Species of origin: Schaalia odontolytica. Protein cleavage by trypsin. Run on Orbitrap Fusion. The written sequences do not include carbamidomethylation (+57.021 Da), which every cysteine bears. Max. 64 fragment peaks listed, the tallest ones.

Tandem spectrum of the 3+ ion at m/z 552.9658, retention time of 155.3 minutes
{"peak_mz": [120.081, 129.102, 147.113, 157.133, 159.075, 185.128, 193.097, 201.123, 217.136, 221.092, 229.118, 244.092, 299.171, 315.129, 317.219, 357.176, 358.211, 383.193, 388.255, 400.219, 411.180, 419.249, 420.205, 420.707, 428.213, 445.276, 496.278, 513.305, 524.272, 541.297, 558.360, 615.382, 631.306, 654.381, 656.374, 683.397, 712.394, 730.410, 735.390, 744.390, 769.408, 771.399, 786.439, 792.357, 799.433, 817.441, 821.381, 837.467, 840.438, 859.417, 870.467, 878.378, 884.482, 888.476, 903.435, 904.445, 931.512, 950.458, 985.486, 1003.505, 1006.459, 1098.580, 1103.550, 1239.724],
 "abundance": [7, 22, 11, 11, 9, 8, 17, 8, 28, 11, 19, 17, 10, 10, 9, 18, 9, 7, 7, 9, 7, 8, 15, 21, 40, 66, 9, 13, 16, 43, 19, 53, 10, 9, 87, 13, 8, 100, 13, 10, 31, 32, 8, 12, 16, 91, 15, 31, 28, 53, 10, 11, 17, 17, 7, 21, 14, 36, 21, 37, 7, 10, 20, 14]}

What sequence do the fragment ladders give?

The precursor at m/z 552.9658 with charge 3+ has a neutral mass of 1655.876 Da.

y ions read from the C-terminal end; the starting point is water plus a proton (19.018):
y1 147.113: +128.095 = K
y3 317.219: +170.106 = a mass that would fit A + V, or G + L/I
y4 388.255: +71.036 = A
y5 445.276: +57.021 = G
y6 558.360: +113.084 = L/I
y7 615.382: +57.022 = G
y8 730.410: +115.028 = tentatively D
y9 817.441: +87.031 = S
y10 888.476: +71.035 = A
y11 1003.505: +115.029 = D
Taking the last y ion from MH+ leaves 653.38 = an unresolved gap

b ladder from the N-terminus, baseline proton = 1.007:
b2 185.128: +184.121 = a mass that would fit A + L/I
b3 299.171: +114.043 = N
b4 428.213: +129.042 = E
b5 541.297: +113.084 = L/I
b6 654.381: +113.084 = L/I
b7 769.408: +115.027 = D
b8 840.438: +71.030 = A

Partial sequence: (184.121 Da)NELLDAS(115.028 Da)GLGA(170.106 Da)K. Read L as L or I.

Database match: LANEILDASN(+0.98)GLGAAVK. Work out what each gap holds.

184.121 = LA (calculated 184.121)
115.028 = N(+0.98) (calculated 115.027)
170.106 = AV (calculated 170.106)
Total: 1655.873 Da calculated, 1655.876 Da from the precursor.

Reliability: 99%
Ions assigned: {"129.10": "y(1)-H2O", "147.11": "y(1)", "157.13": "a(2)", "159.08": "internal AS", "185.13": "b(2)", "201.12": "internal LD-CO", "229.12": "internal LD", "244.09": "internal NE", "299.17": "b(3)", "315.13": "internal ANE", "317.22": "y(3)", "357.18": "internal NEI", "388.26": "y(4)", "400.22": "y(9)-H2O++", "428.21": "b(4)", "445.28": "y(5)", "513.31": "a(5)", "524.27": "b(5)-NH3", "541.30": "b(5)", "558.36": "y(6)", "615.38": "y(7)", "654.38": "b(6)", "730.41": "y(8)", "769.41": "b(7)", "799.43": "y(9)-H2O", "817.44": "y(9)", "840.44": "b(8)", "870.47": "y(10)-H2O", "888.48": "y(10)", "985.49": "y(11)-H2O", "1003.51": "y(11)", "1098.58": "y(12)-H2O"}